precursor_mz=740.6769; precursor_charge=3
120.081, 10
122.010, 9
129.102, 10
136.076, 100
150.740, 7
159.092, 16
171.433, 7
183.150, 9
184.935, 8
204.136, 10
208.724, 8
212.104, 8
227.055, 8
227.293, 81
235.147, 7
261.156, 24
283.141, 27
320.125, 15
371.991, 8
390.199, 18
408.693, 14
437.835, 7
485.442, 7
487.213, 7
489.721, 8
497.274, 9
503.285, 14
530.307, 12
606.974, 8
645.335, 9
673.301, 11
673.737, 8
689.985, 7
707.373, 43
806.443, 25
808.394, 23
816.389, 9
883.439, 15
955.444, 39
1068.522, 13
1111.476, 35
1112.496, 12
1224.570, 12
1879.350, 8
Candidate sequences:
1. SSYPGQITGNM[Oxidation]IC[Methylthio]VGFLEGGK - 90%
Molecular formula: C95H150N24O31S3
Calculated monoisotopic mass: 2219.0061 Da
Share of listed intensity explained: 49%
Cleavages seen: 8 of 20
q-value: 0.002
Source protein: Trypsin (P00761)
Location: 158-178
Stretches of unproven order: S1-M11, G15-F16, G20-K21
Interpreted peaks: 204.14 [y2+ +GK] | 261.16 [y3+ +G] | 390.20 [y4+ +E] | 503.29 [y5+ +L] | 707.37 [y7+ +GF] | 806.44 [y8+ +V] | 955.44 [y9+ +C[Methylthio]] | 1068.52 [y10+ +I] | 129.10 [y1-H2O+] | 320.13 [b3-H2O+] | 816.39 [b8-H2O+] | 283.14 [internal PGQ] | 497.27 [internal PGQIT] | 120.08 [immonium F] | 136.08 [immonium Y]

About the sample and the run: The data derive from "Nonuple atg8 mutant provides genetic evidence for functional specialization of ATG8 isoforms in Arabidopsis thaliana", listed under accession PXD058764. Species of origin: Arabidopsis thaliana. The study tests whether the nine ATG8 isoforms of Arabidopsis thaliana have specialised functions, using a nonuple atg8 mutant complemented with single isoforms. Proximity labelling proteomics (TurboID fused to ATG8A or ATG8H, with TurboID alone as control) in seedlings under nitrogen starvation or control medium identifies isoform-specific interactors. Digest: trypsin. The instrument was Orbitrap Exploris 480, and the fragmentation method was HCD.